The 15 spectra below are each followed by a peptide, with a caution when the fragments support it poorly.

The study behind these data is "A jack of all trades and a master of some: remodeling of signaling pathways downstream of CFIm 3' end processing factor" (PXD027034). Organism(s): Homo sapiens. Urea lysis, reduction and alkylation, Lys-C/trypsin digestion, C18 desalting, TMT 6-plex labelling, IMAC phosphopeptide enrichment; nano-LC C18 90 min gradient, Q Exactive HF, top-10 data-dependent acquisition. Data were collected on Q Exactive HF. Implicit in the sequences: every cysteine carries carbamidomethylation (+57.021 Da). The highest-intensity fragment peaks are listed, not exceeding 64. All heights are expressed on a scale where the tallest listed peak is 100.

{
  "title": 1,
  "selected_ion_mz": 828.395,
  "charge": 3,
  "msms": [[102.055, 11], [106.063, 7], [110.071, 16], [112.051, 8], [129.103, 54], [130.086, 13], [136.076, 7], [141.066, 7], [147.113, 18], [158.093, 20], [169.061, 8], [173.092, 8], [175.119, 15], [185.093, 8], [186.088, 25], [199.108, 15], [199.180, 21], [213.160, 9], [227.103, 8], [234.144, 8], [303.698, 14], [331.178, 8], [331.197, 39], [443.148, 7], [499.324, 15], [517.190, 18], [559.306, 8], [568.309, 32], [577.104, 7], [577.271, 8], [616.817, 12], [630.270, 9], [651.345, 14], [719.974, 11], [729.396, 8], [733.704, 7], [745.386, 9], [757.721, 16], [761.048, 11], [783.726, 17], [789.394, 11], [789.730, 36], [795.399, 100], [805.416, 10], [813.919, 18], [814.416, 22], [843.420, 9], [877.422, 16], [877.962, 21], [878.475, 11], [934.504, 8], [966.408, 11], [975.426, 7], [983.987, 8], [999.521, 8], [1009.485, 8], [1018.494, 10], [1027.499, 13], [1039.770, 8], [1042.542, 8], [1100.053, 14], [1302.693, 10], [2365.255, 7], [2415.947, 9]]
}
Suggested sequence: no reliable match

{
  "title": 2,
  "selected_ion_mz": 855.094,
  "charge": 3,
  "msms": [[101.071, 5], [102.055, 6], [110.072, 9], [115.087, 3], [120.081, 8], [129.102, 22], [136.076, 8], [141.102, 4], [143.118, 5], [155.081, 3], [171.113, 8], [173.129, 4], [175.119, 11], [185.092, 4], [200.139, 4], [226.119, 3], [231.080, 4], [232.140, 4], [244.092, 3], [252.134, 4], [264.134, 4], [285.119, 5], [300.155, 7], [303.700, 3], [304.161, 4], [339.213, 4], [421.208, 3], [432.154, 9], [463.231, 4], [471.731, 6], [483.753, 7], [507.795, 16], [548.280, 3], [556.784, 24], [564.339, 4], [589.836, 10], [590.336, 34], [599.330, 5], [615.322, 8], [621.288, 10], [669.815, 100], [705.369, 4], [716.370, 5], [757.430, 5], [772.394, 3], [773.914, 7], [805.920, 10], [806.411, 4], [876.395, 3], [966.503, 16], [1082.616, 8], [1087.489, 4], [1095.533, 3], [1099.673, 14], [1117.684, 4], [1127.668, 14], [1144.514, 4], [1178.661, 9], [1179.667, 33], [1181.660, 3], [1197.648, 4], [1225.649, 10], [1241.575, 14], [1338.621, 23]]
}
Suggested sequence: RLS(ph)GPLHTLGIPPGPNCTPAQGSR, 0.70; RLSGPLHT(ph)LGIPPGPNCTPAQGSR, 0.30
Peak identities, assuming the first: [(101.071, "imm Q"), (110.072, "imm H"), (143.118, "int(LG-CO)"), (155.081, "int(GP)"), (171.113, "int(LG)"), (175.119, "y1"), (252.134, "int(PPG)"), (339.213, "b3-H3PO4"), (421.208, "b7^2"), (463.231, "int(PPGPN)"), (471.731, "b8^2"), (507.795, "b10-H3PO4^2"), (556.784, "b10^2"), (564.339, "b11-H3PO4^2"), (615.322, "y6"), (621.288, "y12^2"), (669.815, "y13^2"), (716.370, "y7"), (876.395, "y8"), (1087.489, "y10"), (1095.533, "b10-NH3"), (1127.668, "b11-H3PO4"), (1144.514, "y11"), (1197.648, "a11"), (1225.649, "b11"), (1241.575, "y12"), (1338.621, "y13")]

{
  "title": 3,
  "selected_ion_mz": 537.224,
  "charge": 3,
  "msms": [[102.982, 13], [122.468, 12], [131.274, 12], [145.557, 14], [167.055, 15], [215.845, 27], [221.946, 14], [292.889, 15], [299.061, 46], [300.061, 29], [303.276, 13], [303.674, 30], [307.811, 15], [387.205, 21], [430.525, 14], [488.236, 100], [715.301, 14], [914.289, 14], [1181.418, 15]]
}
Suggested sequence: not identified

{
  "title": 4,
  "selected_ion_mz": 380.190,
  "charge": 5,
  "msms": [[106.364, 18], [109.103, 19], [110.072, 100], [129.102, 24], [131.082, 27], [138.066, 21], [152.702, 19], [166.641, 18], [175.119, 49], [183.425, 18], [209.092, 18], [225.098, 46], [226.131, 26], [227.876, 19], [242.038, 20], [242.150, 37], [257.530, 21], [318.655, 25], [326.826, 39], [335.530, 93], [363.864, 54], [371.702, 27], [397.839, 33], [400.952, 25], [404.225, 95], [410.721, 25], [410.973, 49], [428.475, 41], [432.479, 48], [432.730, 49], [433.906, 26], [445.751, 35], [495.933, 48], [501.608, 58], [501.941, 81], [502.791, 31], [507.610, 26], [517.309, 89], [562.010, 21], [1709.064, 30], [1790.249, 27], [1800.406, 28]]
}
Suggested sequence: no confident match

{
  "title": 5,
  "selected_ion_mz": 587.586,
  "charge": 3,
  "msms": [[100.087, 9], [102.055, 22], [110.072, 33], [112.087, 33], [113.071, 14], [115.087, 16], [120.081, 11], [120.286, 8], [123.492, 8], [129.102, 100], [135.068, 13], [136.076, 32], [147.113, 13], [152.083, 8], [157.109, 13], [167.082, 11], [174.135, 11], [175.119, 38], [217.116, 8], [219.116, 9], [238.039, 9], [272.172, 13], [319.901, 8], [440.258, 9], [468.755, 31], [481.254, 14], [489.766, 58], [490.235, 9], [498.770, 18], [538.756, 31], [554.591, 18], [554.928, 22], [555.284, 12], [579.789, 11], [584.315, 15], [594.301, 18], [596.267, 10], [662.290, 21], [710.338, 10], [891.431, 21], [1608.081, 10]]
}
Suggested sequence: no confident match

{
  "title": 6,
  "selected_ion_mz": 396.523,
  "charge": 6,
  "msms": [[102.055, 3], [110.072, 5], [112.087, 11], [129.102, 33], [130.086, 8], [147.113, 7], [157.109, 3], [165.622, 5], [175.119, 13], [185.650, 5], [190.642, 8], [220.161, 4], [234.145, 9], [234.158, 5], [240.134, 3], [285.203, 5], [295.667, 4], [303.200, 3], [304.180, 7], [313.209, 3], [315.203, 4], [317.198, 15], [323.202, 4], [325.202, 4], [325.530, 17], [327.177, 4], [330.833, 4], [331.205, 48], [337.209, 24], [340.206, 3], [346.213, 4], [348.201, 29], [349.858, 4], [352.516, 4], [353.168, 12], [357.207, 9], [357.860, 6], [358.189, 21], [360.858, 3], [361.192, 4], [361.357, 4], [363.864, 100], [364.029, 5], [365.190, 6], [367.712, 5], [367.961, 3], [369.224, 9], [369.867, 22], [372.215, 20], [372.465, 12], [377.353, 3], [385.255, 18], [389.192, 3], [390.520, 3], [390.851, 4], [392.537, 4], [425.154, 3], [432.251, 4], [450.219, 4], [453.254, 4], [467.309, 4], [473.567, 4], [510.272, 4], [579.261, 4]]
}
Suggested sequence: none found

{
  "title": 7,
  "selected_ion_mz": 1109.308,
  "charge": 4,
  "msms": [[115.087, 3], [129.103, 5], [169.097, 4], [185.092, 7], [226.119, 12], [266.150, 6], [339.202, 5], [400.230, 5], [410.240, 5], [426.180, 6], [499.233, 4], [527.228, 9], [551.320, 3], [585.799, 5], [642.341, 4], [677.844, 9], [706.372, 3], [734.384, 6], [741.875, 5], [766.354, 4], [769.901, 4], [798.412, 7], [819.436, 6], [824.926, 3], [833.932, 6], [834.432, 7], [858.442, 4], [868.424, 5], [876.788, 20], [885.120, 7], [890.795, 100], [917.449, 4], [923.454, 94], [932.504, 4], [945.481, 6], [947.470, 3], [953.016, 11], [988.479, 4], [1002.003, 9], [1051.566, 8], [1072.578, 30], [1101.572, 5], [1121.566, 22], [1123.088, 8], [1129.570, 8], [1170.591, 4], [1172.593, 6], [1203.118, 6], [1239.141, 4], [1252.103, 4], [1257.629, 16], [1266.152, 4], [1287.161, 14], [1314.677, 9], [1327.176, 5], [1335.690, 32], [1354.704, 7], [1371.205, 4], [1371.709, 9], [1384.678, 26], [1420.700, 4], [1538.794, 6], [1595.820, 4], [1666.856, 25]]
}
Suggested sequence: unassigned

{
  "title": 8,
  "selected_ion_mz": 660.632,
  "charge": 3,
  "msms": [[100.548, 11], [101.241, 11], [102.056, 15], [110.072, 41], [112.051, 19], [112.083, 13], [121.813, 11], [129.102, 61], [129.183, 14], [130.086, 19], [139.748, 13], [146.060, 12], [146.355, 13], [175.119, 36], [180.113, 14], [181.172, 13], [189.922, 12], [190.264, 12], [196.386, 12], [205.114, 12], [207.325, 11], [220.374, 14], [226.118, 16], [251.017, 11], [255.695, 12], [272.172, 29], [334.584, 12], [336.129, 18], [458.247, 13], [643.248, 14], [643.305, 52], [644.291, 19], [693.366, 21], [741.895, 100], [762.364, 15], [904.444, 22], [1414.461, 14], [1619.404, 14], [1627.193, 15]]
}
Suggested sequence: unassigned

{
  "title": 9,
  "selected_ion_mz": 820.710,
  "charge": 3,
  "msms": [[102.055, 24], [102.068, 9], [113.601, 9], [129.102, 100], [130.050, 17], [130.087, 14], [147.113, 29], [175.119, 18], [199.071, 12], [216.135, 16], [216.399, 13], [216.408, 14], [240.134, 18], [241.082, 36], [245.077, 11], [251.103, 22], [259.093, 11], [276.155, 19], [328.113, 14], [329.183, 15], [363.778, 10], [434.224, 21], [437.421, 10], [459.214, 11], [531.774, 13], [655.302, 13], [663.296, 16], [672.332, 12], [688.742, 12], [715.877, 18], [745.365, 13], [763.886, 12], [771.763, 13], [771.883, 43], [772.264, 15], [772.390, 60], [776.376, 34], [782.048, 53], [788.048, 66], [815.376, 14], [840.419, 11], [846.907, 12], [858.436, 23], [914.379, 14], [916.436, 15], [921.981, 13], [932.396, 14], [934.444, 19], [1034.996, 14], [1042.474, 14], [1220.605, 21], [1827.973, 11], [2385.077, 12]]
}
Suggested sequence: (ac)-SESSSKS(ph)SQPLASKQEKDGTEK, 0.35; (ac)-SESSSKSS(ph)QPLASKQEKDGTEK, 0.35; (ac)-SES(ph)SSKSSQPLASKQEKDGTEK, 0.15; (ac)-SESSS(ph)KSSQPLASKQEKDGTEK, 0.05
Peak identities, assuming the first: [(102.055, "a1"), (129.102, "y1-H2O"), (130.050, "b1"), (130.087, "y1-NH3"), (147.113, "y1"), (241.082, "b2-H2O"), (259.093, "b2"), (276.155, "y2"), (328.113, "b3-H2O"), (434.224, "y4"), (459.214, "y8-NH3^2"), (531.774, "y9^2"), (715.877, "y13^2"), (788.048, "prec-H3PO4^3"), (916.436, "y8-H2O"), (921.981, "y17-H3PO4^2"), (932.396, "b9-H3PO4"), (934.444, "y8"), (1220.605, "y11")]

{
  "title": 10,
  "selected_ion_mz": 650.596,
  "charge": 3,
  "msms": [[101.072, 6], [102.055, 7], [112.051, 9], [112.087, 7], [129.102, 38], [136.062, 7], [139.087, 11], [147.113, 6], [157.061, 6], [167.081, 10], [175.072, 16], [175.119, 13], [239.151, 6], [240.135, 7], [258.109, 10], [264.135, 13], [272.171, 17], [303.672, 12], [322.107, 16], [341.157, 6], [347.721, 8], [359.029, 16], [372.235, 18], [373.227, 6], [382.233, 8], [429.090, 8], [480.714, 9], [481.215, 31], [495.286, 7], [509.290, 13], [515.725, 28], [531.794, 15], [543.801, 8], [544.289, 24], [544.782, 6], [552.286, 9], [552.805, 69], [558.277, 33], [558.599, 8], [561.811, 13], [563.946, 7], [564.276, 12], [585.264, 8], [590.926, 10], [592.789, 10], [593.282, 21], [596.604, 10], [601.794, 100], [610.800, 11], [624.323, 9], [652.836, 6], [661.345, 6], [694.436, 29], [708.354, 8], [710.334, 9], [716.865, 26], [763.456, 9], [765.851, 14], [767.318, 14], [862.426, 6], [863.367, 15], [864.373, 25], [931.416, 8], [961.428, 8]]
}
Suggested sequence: SKRPPKS(ph)PEEEGQM(ox)S(ph)S, 0.65; SKRPPKS(ph)PEEEGQM(ox)SS(ph), 0.35
Peak identities, assuming the first: [(101.072, "imm Q"), (102.055, "imm E"), (112.087, "imm R-NH3"), (175.072, "y2-H3PO4"), (322.107, "y3-H3PO4"), (347.721, "b6^2"), (372.235, "b3"), (382.233, "b7-H3PO4^2"), (624.323, "b11-H3PO4^2"), (652.836, "b12-H3PO4^2"), (694.436, "b6"), (716.865, "b13-H3PO4^2"), (763.456, "b7-H3PO4"), (765.851, "b13^2")]

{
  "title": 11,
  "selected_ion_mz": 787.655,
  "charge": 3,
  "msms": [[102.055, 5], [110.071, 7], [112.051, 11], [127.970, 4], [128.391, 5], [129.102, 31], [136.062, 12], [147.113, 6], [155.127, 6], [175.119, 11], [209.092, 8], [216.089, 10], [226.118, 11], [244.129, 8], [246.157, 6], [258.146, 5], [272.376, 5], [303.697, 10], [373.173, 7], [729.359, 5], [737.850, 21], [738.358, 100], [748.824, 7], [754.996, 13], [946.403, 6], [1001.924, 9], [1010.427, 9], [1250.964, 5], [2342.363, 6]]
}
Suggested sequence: not identified

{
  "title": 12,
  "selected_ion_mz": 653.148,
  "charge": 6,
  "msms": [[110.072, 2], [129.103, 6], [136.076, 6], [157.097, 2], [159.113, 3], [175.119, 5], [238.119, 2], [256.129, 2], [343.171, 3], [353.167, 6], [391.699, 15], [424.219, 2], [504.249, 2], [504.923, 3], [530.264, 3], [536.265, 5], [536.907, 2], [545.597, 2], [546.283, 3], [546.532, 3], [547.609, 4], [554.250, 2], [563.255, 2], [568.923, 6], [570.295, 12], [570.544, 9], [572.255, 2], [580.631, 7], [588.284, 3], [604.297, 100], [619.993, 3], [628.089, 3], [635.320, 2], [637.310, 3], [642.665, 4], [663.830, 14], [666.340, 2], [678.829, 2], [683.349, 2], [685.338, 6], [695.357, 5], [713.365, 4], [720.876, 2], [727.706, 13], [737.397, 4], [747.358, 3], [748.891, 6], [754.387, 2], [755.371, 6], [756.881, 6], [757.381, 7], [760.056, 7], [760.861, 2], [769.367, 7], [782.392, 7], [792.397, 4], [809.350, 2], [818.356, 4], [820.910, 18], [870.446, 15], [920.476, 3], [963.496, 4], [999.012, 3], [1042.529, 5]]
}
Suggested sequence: unidentified

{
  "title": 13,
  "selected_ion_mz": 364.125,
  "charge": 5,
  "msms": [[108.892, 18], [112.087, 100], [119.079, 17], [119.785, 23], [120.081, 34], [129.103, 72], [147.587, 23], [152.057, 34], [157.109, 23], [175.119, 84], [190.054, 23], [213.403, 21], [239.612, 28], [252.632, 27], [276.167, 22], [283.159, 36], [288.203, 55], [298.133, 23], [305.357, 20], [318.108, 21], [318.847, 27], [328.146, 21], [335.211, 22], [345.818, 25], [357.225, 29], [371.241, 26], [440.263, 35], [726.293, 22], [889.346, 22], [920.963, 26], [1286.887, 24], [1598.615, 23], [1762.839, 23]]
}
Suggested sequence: none found

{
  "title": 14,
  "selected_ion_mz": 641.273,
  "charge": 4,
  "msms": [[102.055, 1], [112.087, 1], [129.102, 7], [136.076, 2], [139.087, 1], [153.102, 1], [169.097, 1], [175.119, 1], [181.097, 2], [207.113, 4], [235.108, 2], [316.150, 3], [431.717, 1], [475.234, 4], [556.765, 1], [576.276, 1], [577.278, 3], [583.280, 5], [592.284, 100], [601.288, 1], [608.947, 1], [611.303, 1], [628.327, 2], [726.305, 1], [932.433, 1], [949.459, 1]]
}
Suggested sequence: no peptide assigned

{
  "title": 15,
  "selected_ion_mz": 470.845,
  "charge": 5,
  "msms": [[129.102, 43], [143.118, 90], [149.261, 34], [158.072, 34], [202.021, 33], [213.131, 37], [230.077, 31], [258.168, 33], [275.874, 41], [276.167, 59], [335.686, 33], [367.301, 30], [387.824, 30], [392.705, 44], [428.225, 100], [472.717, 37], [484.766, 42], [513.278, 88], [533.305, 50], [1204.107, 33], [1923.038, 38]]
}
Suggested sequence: no confident match